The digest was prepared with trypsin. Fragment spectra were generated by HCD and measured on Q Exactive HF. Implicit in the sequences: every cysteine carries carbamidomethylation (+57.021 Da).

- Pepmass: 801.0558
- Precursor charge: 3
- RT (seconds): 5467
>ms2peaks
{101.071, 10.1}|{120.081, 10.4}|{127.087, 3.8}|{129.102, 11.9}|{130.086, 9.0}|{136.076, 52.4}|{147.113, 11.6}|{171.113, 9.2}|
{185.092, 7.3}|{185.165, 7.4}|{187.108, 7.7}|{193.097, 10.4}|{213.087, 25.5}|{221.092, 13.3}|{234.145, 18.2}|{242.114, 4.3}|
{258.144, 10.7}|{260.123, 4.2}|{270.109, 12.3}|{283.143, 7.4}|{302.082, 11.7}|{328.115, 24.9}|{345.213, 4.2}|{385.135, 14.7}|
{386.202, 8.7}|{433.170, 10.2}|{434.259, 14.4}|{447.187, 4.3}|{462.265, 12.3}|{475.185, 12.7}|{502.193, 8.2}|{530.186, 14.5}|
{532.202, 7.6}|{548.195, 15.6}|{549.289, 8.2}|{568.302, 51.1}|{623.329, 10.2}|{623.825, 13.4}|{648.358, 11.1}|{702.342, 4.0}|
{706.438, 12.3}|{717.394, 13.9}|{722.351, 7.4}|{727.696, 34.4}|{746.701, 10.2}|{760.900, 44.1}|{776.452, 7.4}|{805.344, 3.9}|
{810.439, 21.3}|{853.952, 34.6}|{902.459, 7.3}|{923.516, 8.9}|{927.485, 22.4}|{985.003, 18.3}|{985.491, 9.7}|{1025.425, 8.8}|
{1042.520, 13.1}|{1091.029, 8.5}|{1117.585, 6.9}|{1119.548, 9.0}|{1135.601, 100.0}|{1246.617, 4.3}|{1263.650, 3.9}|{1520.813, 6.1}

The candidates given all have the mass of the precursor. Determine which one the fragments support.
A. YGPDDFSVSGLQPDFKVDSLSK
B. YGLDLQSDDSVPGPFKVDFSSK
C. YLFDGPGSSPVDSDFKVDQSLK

YGPDDFSVSGLQPDFKVDSLSK, choice A. Number of matched b and y ions: 25 for A, 6 for B and 2 for C.

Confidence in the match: near certain
Explained peaks:
- 147.113: y1
- 234.145: y2
- 434.259: y4
- 549.289: y5
- 648.358: y6
- 776.452: y7
- 923.516: y8
- 462.265: y8 2+
- 1135.601: y10
- 568.302: y10 2+
- 1263.650: y11
- 717.394: y13 2+
- 1520.813: y14
- 760.900: y14 2+
- 810.439: y15 2+
- 853.952: y16 2+
- 927.485: y17 2+
- 985.003: y18 2+
- 1042.520: y19 2+
- 1091.029: y20 2+
- 727.696: y20 3+
- 1119.548: y21 2+
- 746.701: y21 3+
- 221.092: b2
- 433.170: b4
- 548.195: b5
- 1025.425: b10
- 129.102: y1-H2O
- 130.086: y1-NH3
- 1117.585: y10-H2O
- 1246.617: y11-NH3
- 623.329: y11-H2O 2+
- 623.825: y11-NH3 2+
- 530.186: b5-H2O
- 193.097: a2
- 171.113: internal-GL
- 185.092: internal-PD-CO
- 187.108: internal-SV
- 213.087: internal-PD
- 258.144: internal-SGL
- 270.109: internal-GPD
- 328.115: internal-PDD
- 385.135: internal-GPDD
- 386.202: internal-SGLQ
- 475.185: internal-PDDF
- 702.342: internal-PDFKVD
- 101.071: imm(Q)
- 120.081: imm(F)
- 136.076: imm(Y)